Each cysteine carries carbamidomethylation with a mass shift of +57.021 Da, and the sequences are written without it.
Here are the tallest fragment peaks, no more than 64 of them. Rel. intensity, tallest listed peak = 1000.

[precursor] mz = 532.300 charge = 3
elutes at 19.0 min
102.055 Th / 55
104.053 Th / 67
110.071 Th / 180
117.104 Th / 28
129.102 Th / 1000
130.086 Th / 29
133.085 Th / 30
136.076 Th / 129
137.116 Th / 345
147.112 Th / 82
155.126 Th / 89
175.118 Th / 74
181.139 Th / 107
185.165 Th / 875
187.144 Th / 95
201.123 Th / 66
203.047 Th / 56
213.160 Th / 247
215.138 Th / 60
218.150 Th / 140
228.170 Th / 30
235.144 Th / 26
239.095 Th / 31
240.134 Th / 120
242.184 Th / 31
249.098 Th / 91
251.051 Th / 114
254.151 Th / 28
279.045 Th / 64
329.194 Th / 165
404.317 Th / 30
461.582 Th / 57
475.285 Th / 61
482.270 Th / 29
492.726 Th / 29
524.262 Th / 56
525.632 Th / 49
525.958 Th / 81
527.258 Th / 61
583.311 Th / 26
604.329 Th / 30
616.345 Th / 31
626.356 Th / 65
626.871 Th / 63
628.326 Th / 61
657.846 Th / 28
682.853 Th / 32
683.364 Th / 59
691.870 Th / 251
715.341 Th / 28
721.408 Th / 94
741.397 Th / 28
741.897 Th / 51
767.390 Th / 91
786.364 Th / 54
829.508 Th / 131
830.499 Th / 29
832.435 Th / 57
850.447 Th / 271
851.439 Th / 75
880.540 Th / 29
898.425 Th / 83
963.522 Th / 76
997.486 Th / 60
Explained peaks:
147.112 → y1
218.150 → y2
475.285 → y4
604.329 → y5
767.390 → y6
898.425 → y7
997.486 → y8
691.870 → y11²⁺
461.582 → y11³⁺
741.397 → y12²⁺
213.160 → b2
129.102 → y1-H2O
130.086 → y1-NH3
201.123 → y2-NH3
682.853 → y11-H2O²⁺
683.364 → y11-NH3²⁺
616.345 → b10-NH3²⁺
185.165 → a2
102.055 → Imm-E
104.053 → Imm-M
136.076 → Imm-Y
Proposed sequence: LVKEKVMYEKEAK (prob. 0.99)
Mods: none | Intensity explained: 52% | Bond coverage: 9 of 12 | From protein: Tubulin-specific chaperone A (TBCA, O75347)

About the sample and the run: The sample was taken from Homo sapiens. The sample was digested using trypsin. Fragmentation used: HCD.